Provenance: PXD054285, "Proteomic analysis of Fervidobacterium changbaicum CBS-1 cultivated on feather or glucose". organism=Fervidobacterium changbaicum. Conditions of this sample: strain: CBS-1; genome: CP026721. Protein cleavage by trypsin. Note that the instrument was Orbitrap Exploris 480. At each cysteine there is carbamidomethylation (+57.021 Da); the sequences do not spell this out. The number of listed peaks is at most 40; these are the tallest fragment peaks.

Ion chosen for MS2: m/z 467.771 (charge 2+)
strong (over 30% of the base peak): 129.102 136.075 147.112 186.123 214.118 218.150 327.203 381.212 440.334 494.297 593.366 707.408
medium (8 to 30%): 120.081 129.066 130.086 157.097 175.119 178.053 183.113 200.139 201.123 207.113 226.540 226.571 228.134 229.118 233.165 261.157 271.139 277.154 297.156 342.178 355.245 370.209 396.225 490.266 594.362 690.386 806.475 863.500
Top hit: AGVNVIYAK, probability 0.99
Formula: C43H71N11O12
Intensity explained: 79%
Bond coverage: 8 of 8
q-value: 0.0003
Protein match: Ig-like domain (Group 3) (CBS1_04245, A0ABX5QRR5)
Residues: 257-265
Order taken from the database: none
Peak labels: 147.112 = y1, 218.150 = y2, 381.212 = y3, 494.297 = y4, 593.366 = y5, 707.408 = y6, 806.475 = y7, 863.500 = y8, 129.066 = b2, 228.134 = b3, 342.178 = b4, 129.102 = y1-18, 130.086 = y1-17, 201.123 = y2-17, 690.386 = y6-17, 200.139 = a3, 157.097 = internal GV, 186.123 = internal VN-28, 214.118 = internal VN, 271.139 = internal GVN, 277.154 = internal IY, 327.203 = internal NVI, 370.209 = internal GVNV, 490.266 = internal NVIY, 136.075 = Y immonium